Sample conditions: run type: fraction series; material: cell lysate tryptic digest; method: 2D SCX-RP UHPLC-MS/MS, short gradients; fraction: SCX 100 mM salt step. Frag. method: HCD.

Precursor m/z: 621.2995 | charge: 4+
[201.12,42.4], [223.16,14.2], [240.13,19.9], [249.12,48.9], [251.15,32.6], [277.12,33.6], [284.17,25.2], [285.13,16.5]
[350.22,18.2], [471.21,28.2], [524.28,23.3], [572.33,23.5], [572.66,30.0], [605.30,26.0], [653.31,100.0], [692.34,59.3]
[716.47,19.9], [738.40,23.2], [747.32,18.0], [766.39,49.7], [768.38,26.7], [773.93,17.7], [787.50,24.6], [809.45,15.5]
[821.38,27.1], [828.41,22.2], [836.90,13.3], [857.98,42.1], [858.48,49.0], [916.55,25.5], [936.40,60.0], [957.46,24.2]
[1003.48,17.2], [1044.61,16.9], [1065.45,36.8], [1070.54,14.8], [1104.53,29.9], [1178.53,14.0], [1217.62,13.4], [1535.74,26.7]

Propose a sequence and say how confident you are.
SLFEWFHPLFLEDESSSFHK (99%)

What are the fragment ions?
- b2, 201.12
- y2, 284.17
- WFH internal, 471.21
- y5, 605.30
- y6, 692.34
- y13++, 768.38
- y7, 821.38
- y14++, 836.90
- y8, 936.40
- y16++, 1003.48
- y9, 1065.45
- y10, 1178.53
- y13, 1535.74